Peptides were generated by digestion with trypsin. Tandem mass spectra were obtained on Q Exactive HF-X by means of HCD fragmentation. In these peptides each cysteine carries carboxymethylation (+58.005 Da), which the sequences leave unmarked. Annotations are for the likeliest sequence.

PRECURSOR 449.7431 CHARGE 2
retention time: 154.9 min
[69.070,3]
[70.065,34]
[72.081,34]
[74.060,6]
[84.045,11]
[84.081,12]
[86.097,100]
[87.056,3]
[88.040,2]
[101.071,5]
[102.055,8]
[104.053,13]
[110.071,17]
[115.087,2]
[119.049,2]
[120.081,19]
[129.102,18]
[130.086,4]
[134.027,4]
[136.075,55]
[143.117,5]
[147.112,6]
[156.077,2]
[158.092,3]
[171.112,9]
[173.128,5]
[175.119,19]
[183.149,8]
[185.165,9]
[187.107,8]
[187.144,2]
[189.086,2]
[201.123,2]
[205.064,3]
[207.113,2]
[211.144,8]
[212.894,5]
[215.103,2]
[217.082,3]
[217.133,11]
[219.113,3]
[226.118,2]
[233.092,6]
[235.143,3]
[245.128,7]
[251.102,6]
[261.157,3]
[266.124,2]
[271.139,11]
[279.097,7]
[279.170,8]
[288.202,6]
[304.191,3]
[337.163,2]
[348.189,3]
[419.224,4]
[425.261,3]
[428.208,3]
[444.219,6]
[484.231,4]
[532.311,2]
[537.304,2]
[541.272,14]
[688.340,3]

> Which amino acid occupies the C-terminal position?
Residue: arginine (R).

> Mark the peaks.
immonium P 70.065
immonium L/I 86.097
immonium D 88.040
immonium F 120.081
y1-NH3+ 158.092
y1+ 175.119
a2+ 183.149
b2+ 211.144
y5++ 271.139
y4+ 444.219
y5+ 541.272
y6+ 688.340

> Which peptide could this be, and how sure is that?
{"LPFPPGDR": 0.95}
Probably co-isolated: HQAFMAELASNK, charge 3, m/z 449.56; its peaks: y1+ 147.112, y2+ 261.157, b2+ 266.124, b3+ 337.163, y3+ 348.189, y4+ 419.224, b4+ 484.231, y5+ 532.311